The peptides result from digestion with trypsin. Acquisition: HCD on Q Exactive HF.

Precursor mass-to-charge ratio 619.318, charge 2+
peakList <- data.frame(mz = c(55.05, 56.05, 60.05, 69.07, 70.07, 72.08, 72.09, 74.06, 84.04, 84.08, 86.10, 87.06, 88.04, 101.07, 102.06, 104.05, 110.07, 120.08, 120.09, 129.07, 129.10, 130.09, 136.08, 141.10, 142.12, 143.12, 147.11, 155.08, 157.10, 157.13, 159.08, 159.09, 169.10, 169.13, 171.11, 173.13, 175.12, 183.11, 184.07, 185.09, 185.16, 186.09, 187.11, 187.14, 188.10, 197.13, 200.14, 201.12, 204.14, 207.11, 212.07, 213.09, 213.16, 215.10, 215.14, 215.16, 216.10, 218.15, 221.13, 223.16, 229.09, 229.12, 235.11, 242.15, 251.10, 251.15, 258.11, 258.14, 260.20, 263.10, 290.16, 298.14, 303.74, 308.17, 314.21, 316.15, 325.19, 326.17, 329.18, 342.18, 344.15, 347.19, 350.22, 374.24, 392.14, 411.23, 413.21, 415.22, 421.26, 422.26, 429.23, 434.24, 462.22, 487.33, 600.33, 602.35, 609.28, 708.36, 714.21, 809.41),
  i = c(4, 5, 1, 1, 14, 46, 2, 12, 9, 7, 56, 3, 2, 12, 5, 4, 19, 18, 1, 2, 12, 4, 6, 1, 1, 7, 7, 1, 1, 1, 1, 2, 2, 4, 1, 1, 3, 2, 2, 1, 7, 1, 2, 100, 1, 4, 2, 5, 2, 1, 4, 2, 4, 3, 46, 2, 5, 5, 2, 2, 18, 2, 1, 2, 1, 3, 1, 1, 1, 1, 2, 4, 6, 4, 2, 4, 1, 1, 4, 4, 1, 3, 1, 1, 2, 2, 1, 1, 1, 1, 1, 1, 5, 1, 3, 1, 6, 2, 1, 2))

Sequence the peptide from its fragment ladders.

From precursor m/z 619.318 and charge 2+, the neutral mass comes to 1236.621 Da.

y ladder, starting at 19.018 for water plus a proton, read from the C-terminus:
y1 147.11: +128.09 = K
y2 218.15: +71.04 = A
y3 347.19: +129.04 = E
y4 462.22: +115.03 = D
y5 609.28: +147.06 = F
y6 708.36: +99.08 = V
y7 809.41: +101.05 = T
Spacing between the final y ion and MH+: 428.22 = an unassigned stretch

We read the b series from the N-terminus, starting from a proton (1.007):
b2 215.14: +214.13 = maybe L/I + T; order not shown
b3 314.21: +99.07 = V
b4 429.23: +115.02 = D

What the steps support is (214.13 Da)VDTVFDEAK; they leave the rest open.

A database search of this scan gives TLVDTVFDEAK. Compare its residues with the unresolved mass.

Gap 214.13 -> TL (214.132)
The peptide's calculated mass is 1236.624 Da.

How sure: secure, 99%
Labelled peaks:
147.11	y1
218.15	y2
347.19	y3
462.22	y4
609.28	y5
708.36	y6
809.41	y7
215.14	b2
314.21	b3
429.23	b4
129.10	y1-18
130.09	y1-17
200.14	y2-18
201.12	y2-17
329.18	y3-18
197.13	b2-18
411.23	b4-18
74.06	a1
187.14	a2
185.16	int. LV-28
187.11	int. VD-28
213.16	int. LV
215.10	int. VD
235.11	int. FD-28
263.10	int. FD
298.14	int. VDT-18
316.15	int. VDT
392.14	int. FDE
72.08	Imm-V
84.04	Imm-E-18
84.08	Imm-K-17
86.10	Imm-L/I
88.04	Imm-D
102.06	Imm-E
120.08	Imm-F